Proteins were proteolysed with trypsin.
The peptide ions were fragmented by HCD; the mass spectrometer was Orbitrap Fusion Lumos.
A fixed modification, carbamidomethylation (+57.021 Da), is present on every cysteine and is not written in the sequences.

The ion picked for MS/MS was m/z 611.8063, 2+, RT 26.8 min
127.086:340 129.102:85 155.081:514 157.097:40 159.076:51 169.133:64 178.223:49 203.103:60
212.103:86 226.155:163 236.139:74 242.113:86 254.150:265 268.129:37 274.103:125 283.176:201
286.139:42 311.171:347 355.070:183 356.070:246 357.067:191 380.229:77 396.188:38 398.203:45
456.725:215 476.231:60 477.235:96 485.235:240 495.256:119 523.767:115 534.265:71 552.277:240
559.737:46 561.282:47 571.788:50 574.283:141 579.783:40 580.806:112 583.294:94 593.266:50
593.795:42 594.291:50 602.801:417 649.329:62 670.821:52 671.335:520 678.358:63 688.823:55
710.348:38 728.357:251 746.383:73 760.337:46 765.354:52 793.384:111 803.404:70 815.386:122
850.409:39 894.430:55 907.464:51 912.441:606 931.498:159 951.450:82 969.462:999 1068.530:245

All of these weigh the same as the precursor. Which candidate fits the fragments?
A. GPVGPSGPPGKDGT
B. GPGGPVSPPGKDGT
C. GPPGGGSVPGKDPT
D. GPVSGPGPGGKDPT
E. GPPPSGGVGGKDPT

Answer: A (GPVGPSGPPGKDGT). In terms of matched b and y ions, the counts are 21 for A, 13 for B, 4 for C, 13 for D and 6 for E.

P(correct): 0.99
Ion assignments: 477.235 -> y5, 574.283 -> y6, 671.335 -> y7, 728.357 -> y8, 815.386 -> y9, 912.441 -> y10, 456.725 -> y10++, 969.462 -> y11, 485.235 -> y11++, 1068.530 -> y12, 583.294 -> y13++, 155.081 -> b2, 254.150 -> b3, 311.171 -> b4, 495.256 -> b6, 552.277 -> b7, 649.329 -> b8, 746.383 -> b9, 803.404 -> b10, 931.498 -> b11, 523.767 -> b12++, 159.076 -> y2-H2O, 274.103 -> y3-H2O, 710.348 -> y8-H2O, 894.430 -> y10-H2O, 951.450 -> y11-H2O, 476.231 -> y11-H2O++, 236.139 -> b3-H2O, 534.265 -> b7-H2O, 127.086 -> a2, 226.155 -> a3, 283.176 -> a4, 602.801 -> prec-H2O++, 129.102 -> internal VG-CO, 157.097 -> internal VG, 242.113 -> internal GPS, 380.229 -> internal PPGK, 398.203 -> internal PGKD